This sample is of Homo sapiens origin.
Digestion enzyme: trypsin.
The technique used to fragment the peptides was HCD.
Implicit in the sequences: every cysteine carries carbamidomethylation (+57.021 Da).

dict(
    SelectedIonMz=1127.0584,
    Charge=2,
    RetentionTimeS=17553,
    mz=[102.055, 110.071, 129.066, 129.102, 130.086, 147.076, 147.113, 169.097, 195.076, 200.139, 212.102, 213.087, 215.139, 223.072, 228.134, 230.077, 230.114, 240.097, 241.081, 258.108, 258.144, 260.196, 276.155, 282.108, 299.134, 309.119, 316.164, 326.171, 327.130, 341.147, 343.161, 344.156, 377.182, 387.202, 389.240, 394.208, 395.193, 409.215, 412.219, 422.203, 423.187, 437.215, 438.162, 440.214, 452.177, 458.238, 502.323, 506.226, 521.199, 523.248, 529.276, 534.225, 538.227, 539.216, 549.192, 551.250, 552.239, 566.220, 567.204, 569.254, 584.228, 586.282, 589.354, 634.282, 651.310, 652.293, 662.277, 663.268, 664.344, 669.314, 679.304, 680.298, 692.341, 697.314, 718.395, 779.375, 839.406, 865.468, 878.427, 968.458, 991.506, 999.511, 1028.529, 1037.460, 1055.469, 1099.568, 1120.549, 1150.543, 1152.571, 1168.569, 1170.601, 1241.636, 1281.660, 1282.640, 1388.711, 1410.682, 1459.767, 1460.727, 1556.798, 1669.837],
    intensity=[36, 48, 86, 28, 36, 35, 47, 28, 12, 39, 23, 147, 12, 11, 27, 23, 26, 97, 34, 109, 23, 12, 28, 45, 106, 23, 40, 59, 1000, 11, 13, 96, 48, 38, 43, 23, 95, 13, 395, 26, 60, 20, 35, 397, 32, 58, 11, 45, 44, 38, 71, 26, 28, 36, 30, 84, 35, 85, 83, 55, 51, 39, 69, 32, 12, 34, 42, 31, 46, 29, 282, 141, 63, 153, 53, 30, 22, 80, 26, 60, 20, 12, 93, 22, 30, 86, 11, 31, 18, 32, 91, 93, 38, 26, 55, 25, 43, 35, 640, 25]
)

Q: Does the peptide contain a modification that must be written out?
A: None.

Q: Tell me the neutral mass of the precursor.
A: Applying (m/z − 1.00728) × 2 yields 2252.102 Da.

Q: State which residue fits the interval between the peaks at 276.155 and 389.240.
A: Spacing 113.085 -> leucine or isoleucine (L/I), residue mass 113.084.

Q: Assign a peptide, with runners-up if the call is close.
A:
1. EQPDNIPAFAAAYFESLLEK, 99%

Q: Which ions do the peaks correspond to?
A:
- 102.055: a1
- 129.102: y1-H2O
- 130.086: y1-NH3
- 147.113: y1
- 230.114: a2
- 240.097: b2-H2O
- 241.081: b2-NH3
- 258.108: b2
- 258.144: y2-H2O
- 276.155: y2
- 316.164: int PAF
- 327.130: int PDN
- 341.147: int QPD
- 343.161: int DNI
- 377.182: int AAAY
- 387.202: int PAFA
- 389.240: y3
- 440.214: int PDNI
- 452.177: b4-H2O
- 458.238: int PAFAA
- 502.323: y4
- 529.276: int PAFAAA
- 566.220: b5-H2O
- 567.204: b5-NH3
- 584.228: b5
- 589.354: y5
- 679.304: b6-H2O
- 697.314: b6
- 718.395: y6
- 865.468: y7
- 1028.529: y8
- 1099.568: y9
- 1170.601: y10
- 1241.636: y11
- 1388.711: y12
- 1556.798: y14

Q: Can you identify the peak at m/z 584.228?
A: The ion observed at m/z 584.228 is b5. It represents the first 5 residues (EQPDN), charge 1+.

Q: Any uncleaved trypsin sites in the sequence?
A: There are none.